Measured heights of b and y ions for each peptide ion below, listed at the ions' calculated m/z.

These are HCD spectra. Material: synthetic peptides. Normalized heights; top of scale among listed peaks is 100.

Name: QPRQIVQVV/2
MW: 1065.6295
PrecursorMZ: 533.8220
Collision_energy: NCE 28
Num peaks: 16
118.086 18 y1
217.155 47 y2
255.643 1 b4(2+)
312.185 6 b5(2+)
345.213 9 y3
361.719 19 b6(2+)
382.220 1 b3
425.748 70 b7(2+)
475.283 18 b8(2+)
510.278 3 b4
623.362 17 b5
722.431 74 b6
841.525 2 y7
850.489 100 b7
938.578 1 y8
949.558 12 b8

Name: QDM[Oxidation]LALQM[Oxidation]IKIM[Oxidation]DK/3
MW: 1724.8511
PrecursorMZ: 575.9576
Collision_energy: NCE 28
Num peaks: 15
147.113 7 y1
244.093 4 b2
262.140 3 y2
391.128 1 b3
409.175 1 y3
455.740 5 y7(2+)
519.770 13 y8(2+)
522.259 7 y4
576.312 100 y9(2+)
611.830 59 y10(2+)
650.354 6 y5
668.372 25 y11(2+)
741.890 8 y12(2+)
763.438 3 y6
799.404 7 y13(2+)

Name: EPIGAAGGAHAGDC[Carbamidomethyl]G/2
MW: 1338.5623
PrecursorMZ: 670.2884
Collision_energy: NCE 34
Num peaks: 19
227.103 22 b2
236.070 26 y2
340.187 2 b3
351.097 4 y3
397.208 7 b4
408.118 2 y4
436.669 2 y10(2+)
468.245 7 b5
479.155 15 y5
539.282 4 b6
605.767 7 y14(2+)
616.214 63 y6
687.252 11 y7
744.273 22 y8
801.294 89 y9
872.332 100 y10
943.369 26 y11
1000.390 96 y12
1113.474 20 y13

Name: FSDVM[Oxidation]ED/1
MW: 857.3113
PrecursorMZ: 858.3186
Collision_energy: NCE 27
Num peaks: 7
235.108 4 b2
350.135 50 b3
410.123 100 y3
449.203 24 b4
509.191 15 y4
596.238 32 b5
725.281 17 b6

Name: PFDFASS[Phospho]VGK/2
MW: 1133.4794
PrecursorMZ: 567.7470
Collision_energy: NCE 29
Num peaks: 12
147.113 26 y1
204.134 30 y2
245.128 81 b2
303.203 19 y3
360.155 100 b3
507.224 26 b4
557.233 9 y5
578.261 28 b5
628.270 22 y6
665.293 8 b6
890.366 72 y8
1037.434 49 y9

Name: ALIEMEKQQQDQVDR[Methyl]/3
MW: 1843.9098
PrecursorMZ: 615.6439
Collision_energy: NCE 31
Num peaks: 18
185.128 36 b2
189.135 20 y1
298.213 9 b3
304.162 6 y2
403.230 7 y3
531.289 18 y4
558.296 3 b5
579.797 29 y9(2+)
644.318 19 y10(2+)
646.315 26 y5
709.838 69 y11(2+)
774.374 100 y6
830.902 59 y13(2+)
887.444 2 y14(2+)
902.433 22 y7
1030.491 25 y8
1158.586 3 y9
1287.629 2 y10

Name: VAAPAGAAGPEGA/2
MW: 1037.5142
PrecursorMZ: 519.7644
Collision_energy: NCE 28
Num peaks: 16
147.076 31 y2
171.113 24 b2
242.150 100 b3
339.203 2 b4
373.172 18 y4
410.240 7 b5
430.193 18 y5
467.261 6 b6
501.230 15 y6
538.298 16 b7
609.336 8 b8
629.289 5 y8
666.357 12 b9
797.379 23 y10
868.416 2 y11
892.452 8 b11

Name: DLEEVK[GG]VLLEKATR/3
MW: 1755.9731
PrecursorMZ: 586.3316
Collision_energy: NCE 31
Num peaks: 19
175.119 8 y1
229.118 35 b2
276.167 3 y2
302.674 2 y5(2+)
347.204 9 y3
358.161 13 b3
359.216 6 y6(2+)
415.758 6 y7(2+)
465.293 5 y8(2+)
475.299 11 y4
487.203 8 b4
604.341 11 y5
635.896 39 y10(2+)
700.417 49 y11(2+)
717.425 15 y6
764.938 100 y12(2+)
830.509 18 y7
929.578 12 y8
1040.562 3 b8

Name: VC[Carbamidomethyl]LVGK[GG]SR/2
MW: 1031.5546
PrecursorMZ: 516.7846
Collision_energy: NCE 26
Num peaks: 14
175.119 2 y1
260.106 68 b2
262.151 6 y2
373.190 41 b3
387.235 3 y6(2+)
467.250 29 y7(2+)
472.259 7 b4
504.289 6 y3
561.310 71 y4
660.379 73 y5
771.418 2 b6
773.463 100 y6
858.450 1 b7
933.493 11 y7

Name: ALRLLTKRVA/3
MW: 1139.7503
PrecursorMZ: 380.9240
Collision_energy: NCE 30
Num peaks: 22
171.118 6 b3(2+)
185.128 6 b2
189.123 4 y2
227.660 6 b4(2+)
237.163 3 y4(2+)
284.202 2 b5(2+)
287.687 22 y5(2+)
334.726 3 b6(2+)
341.230 47 b3
344.229 4 y6(2+)
345.224 26 y3
454.314 61 b4
473.319 68 y4
476.824 8 b8(2+)
478.822 43 y8(2+)
526.359 10 b9(2+)
535.364 93 y9(2+)
567.398 29 b5
574.367 100 y5
668.445 4 b6
687.451 7 y6
800.535 3 y7

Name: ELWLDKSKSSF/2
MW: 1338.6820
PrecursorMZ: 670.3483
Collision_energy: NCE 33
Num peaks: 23
166.086 37 y1
243.134 35 b2
253.118 33 y2
340.150 8 y3
399.703 2 y7(2+)
429.213 40 b3
456.245 11 y8(2+)
468.245 24 y4
542.297 5 b4
544.293 6 b9(2+)
549.285 94 y9(2+)
555.277 40 y5
587.809 14 b10(2+)
605.827 20 y10(2+)
657.324 4 b5
683.372 45 y6
798.399 100 y7
872.451 8 b7
911.483 94 y8
1000.546 6 b8
1087.578 4 b9
1097.563 48 y9
1174.610 2 b10

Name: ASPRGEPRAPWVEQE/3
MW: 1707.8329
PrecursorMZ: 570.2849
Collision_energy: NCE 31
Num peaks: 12
148.060 22 y1
159.076 1 b2
276.119 10 y2
405.162 2 y3
426.228 4 b8(2+)
461.746 2 b9(2+)
510.273 4 b10(2+)
598.294 9 b6
603.312 45 b11(2+)
652.847 89 b12(2+)
717.368 100 b13(2+)
781.397 32 b14(2+)